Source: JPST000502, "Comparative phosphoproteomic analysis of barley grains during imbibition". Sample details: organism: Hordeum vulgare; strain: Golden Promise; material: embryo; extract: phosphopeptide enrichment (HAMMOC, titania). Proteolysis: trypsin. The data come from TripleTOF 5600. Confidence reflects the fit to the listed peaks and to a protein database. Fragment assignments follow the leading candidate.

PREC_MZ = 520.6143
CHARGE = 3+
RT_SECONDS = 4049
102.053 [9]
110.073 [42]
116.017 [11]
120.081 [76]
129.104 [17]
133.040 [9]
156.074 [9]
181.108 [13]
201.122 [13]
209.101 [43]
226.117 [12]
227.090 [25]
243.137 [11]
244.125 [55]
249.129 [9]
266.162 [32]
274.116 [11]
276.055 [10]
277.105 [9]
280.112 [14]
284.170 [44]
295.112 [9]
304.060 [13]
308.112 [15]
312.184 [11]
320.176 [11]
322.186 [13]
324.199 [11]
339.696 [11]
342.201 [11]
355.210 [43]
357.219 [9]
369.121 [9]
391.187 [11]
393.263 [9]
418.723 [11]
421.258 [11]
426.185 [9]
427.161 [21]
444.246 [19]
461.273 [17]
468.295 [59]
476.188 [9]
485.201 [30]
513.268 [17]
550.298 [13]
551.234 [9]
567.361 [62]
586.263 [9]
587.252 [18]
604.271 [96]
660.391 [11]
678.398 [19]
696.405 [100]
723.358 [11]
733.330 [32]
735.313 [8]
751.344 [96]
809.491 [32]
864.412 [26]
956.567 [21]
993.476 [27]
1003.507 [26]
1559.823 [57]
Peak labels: immonium H 110.073, immonium F 120.081, y1-H2O 129.104, int AH-CO 181.108, int SL 201.122, int AH 209.101, b2-H2O 226.117, b2 244.125, y2-H2O 266.162, y2 284.170, int IAH 322.186, y6-H2O²⁺ 339.696, int IEV 342.201, y3 355.210, int VIAH 421.258, b4 444.246, y4 468.295, y5 567.361, b5-H2O 586.263, b5-NH3 587.252, b5 604.271, y6-H2O 678.398, y6 696.405, b6-H2O 733.330, b6 751.344, y7 809.491, b7 864.412, y8 956.567, b8 993.476, precursor 1559.823
Candidates:
#1 KDSLC(+57.02)FIEVIAHK: 99%
Chemical formula: C70H114N18O20S
Theoretical neutral mass: 1558.8177 Da
Bonds covered: 9 of 12
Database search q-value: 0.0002
Observed mass: 1558.821 Da
Residues the ladder does not order: K1-D2, S3-L4, H12-K13